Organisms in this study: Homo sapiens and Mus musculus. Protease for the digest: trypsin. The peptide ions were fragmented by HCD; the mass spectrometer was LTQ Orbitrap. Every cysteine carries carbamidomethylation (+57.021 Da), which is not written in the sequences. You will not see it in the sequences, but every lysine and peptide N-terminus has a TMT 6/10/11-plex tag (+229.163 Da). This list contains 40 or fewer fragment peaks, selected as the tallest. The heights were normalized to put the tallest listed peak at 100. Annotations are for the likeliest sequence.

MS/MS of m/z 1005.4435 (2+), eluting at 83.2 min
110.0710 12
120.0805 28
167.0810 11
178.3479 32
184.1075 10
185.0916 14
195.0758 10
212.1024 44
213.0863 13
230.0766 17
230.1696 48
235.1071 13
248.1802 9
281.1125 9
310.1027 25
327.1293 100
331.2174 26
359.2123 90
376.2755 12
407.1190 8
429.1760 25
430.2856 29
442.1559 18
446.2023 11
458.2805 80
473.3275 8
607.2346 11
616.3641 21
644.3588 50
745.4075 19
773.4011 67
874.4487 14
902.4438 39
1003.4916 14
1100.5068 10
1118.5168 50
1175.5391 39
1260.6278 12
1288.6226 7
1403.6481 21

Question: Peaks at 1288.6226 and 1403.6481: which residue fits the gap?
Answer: A residue mass of 115.0269, that of aspartate (D), matches the observed gap of 115.0255.

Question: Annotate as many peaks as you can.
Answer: {"y2": 281.1125, "y5": 607.2346, "b1": 359.2123, "b2": 458.2805, "b3": 644.3588, "b4": 773.4011, "b5": 902.4438, "b6": 1003.4916, "b7": 1118.5168, "b8": 1175.5391, "b9": 1288.6226, "b10": 1403.6481, "b7-H2O": 1100.5068, "a1": 331.2174, "a2": 430.2856, "a3": 616.3641, "a4": 745.4075, "a5": 874.4487, "a9": 1260.6278, "int. PN-CO": 184.1075, "int. DP-CO": 185.0916, "int. PN": 212.1024, "int. DP": 213.0863, "int. ND": 230.0766, "int. DPN": 327.1293, "int. DPND": 442.1559, "imm F": 120.0805, "cleaved tag": 230.1696}

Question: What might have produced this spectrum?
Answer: EVWEETDGLDPNDFD [very high]

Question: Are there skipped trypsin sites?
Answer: No missed cleavages.